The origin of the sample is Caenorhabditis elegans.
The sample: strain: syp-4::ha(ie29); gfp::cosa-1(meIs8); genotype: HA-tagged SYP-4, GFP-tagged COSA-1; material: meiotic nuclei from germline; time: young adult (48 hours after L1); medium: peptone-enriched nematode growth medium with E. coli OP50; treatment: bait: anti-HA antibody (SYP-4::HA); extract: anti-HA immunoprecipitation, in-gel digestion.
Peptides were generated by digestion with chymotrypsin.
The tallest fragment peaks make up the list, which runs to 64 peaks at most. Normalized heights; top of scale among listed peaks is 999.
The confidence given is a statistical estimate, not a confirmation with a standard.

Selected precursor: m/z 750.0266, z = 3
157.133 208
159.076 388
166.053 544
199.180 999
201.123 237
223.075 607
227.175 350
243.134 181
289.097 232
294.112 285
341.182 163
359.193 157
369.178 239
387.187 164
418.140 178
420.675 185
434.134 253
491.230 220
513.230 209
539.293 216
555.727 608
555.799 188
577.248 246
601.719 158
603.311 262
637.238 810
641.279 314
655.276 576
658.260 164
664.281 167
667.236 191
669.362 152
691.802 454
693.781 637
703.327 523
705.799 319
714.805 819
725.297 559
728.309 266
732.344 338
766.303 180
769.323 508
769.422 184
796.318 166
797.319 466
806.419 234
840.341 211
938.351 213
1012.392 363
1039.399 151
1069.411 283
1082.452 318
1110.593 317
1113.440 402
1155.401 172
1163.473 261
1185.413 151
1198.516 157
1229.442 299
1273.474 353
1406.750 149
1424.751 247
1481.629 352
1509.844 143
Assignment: VARPDKISGADINSIC[Carbamidomethyl]QEAGM[Oxidation]
How sure: 0.90
Mods: carbamidomethylation on C16 and oxidation on M21 | Theoretical neutral mass: 2247.0624 Da | Precursor error: -2.0 ppm | Explained intensity: 16% | Backbone bonds with an ion: 8 of 20 | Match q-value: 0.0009 | Species: Caenorhabditis elegans | Peptide ends: one end was not made by the enzyme | Residues the ladder does not order: V1-D5, K6-D11, I12-N13, C16-E18
Matched peaks: y2-CH4SO at 159.076, y1 at 166.053, y2 at 223.075, y3 at 294.112, b5 at 539.293, b11++ at 555.799, b13++ at 669.362, b15++ at 769.422, b11 at 1110.593, b14-H2O at 1406.750, b14 at 1424.751